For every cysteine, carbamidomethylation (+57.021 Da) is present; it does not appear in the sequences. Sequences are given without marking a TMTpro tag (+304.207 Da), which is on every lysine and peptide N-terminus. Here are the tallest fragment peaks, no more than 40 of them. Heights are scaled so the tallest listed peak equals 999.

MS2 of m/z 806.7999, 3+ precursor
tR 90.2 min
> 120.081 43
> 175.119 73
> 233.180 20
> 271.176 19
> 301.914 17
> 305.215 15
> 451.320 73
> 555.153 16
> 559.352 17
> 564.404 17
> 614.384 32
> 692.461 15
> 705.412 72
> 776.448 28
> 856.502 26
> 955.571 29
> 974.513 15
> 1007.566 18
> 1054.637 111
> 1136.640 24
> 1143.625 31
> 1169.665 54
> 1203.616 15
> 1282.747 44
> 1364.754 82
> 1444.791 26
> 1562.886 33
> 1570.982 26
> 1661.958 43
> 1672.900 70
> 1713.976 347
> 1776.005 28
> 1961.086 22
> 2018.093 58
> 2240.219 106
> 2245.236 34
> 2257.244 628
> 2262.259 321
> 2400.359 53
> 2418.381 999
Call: TALDAFGRIDVVVNNAGILR
Reliability: 99%
Modified residues: only the fixed ones; Precursor error: +2.6 ppm; Matched intensity: 58%; Bond coverage: 12 of 19; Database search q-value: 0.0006
Annotated peaks:
mz,ion
175.12,y1
856.50,y8
955.57,y9
1054.64,y10
1169.67,y11
1282.75,y12
1713.98,y16
705.41,b4
776.45,b5
1136.64,b8
1364.75,b10
1562.89,b12
1661.96,b13
1776.01,b14
1961.09,b16
2018.09,b17
271.18,y2-NH3
2418.38,parent
120.08,imm F
305.22,whole tag

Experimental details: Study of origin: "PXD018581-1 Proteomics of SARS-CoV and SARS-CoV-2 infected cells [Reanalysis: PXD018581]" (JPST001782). Sample details: organism: Homo sapiens; strain: H1299; material: cells. Protease: trypsin. Spectrometer: Q Exactive HF-X.